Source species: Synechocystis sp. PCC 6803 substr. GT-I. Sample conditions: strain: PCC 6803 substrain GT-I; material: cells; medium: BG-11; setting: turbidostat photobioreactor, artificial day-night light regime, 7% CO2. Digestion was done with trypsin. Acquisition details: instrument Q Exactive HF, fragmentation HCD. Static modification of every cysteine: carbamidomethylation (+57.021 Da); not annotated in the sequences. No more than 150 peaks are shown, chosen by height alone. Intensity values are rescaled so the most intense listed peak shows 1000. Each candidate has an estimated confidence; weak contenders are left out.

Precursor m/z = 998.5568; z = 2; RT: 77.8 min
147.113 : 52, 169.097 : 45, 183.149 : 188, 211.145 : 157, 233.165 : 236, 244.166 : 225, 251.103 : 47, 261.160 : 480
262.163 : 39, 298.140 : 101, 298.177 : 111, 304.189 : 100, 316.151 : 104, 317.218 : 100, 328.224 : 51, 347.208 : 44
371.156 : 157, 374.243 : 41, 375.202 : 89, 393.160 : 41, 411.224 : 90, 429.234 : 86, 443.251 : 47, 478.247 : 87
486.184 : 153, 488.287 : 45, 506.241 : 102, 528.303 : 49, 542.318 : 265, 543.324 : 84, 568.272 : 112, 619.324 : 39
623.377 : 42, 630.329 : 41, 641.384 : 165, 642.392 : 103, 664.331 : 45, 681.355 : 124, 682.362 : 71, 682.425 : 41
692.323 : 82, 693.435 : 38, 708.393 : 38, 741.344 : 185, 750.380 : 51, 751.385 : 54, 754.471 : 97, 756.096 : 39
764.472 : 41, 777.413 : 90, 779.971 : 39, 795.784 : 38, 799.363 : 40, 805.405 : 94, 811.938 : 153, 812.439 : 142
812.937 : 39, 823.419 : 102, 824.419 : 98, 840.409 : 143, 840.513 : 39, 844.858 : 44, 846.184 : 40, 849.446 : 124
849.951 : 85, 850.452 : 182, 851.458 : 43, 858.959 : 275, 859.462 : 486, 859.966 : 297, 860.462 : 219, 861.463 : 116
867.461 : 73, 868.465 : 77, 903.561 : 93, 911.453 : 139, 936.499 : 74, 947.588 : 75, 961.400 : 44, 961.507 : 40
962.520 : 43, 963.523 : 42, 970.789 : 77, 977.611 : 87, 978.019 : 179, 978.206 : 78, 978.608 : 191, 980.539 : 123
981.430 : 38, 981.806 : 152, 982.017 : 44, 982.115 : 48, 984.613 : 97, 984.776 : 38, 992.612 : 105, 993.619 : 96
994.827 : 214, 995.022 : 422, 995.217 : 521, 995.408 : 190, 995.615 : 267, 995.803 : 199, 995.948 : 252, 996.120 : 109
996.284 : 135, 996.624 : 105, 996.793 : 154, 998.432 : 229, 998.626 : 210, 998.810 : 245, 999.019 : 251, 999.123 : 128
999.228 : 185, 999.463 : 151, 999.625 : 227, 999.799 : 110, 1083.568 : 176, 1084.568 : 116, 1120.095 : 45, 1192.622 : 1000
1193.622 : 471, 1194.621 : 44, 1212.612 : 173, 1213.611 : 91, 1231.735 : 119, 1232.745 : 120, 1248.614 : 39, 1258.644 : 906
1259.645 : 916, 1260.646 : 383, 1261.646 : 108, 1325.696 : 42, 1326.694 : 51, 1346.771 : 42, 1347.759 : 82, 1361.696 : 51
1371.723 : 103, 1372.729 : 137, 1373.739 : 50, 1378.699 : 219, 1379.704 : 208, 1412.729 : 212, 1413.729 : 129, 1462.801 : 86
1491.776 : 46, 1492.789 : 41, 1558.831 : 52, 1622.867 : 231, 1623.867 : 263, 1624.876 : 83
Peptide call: LFLPLSLEFLDSYTLPK (99%)
Modified residues: none
Calculated monoisotopic mass: 1995.0969 Da
Matched intensity: 16%
Bond coverage: 11 of 16
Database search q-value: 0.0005
Taxon: Synechocystis sp.
Neutral mass: 1995.099 Da
Residues the ladder does not order: L1-F2, P4-L5, S12-L15
Assigned peaks:
147.113  y1+
233.165  a2+
244.166  y2+
261.160  b2+
262.163  b2+ isotope
374.243  b3+
708.393  y6+
805.405  y7-H2O+
811.938  y14++
812.439  y14++ isotope
812.937  y14++ 2nd isotope
823.419  y7+
824.419  y7+ isotope
936.499  y8+
1083.568  y9+
1084.568  y9+ isotope
1212.612  y10+
1213.611  y10+ isotope
1325.696  y11+
1326.694  y11+ isotope
1412.729  y12+
1413.729  y12+ isotope
1622.867  y14+
1623.867  y14+ isotope
1624.876  y14+ 2nd isotope
Probable co-eluting peptide: MLGGFLWPLAAVGEYTSGK (2+, m/z 999.01): b5+ 506.241, b6+ 619.324, y7+ 741.344, y8+ 840.409, y12+ 1192.622, y13+ 1378.699, y14+ 1491.776